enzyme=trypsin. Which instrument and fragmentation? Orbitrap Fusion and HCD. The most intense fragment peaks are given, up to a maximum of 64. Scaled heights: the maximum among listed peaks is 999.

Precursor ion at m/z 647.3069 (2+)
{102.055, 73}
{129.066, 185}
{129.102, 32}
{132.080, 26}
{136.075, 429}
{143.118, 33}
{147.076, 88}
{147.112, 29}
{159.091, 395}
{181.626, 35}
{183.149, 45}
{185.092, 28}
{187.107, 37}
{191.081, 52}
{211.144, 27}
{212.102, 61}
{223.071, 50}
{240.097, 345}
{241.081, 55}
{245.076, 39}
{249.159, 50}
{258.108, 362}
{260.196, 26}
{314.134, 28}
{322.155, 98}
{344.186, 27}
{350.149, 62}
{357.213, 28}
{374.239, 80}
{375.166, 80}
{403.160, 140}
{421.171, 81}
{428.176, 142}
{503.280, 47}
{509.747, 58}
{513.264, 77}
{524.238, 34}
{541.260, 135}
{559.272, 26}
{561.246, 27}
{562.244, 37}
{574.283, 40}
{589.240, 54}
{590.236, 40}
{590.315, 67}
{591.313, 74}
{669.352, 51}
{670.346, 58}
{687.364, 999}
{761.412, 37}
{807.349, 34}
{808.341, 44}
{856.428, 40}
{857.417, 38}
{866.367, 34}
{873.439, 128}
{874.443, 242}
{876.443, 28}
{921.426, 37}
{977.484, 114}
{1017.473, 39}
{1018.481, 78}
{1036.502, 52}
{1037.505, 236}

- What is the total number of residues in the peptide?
  10 residues.

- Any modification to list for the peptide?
  No, there is none to report.

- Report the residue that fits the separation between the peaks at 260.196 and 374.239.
  Gap 114.043: asparagine (N), residue mass 114.043.

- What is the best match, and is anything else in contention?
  {"EQYWPSENLK": "99%"}

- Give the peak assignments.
  y6: 687.364
imm Y: 136.075
imm W: 159.091
b2: 258.108
b2-H2O: 240.097
internal PSEN: 428.176
b3-H2O: 403.160
internal PSENL: 541.260
y7: 873.439
internal YW-CO: 322.155
b3: 421.171
y3: 374.239
a1: 102.055
y5: 590.315
internal YW: 350.149
y8-H2O++: 509.747
b2-NH3: 241.081
b4-H2O: 589.240
y8: 1036.502
y6-H2O: 669.352
y4: 503.280
y1-H2O: 129.102
y1: 147.112
internal PSE: 314.134
internal PS: 185.092
y3-NH3: 357.213
y6++: 344.186
y2: 260.196

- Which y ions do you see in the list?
  y1, y2, y3, y4, y5, y6, y7 and y8.

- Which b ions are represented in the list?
  b2 and b3.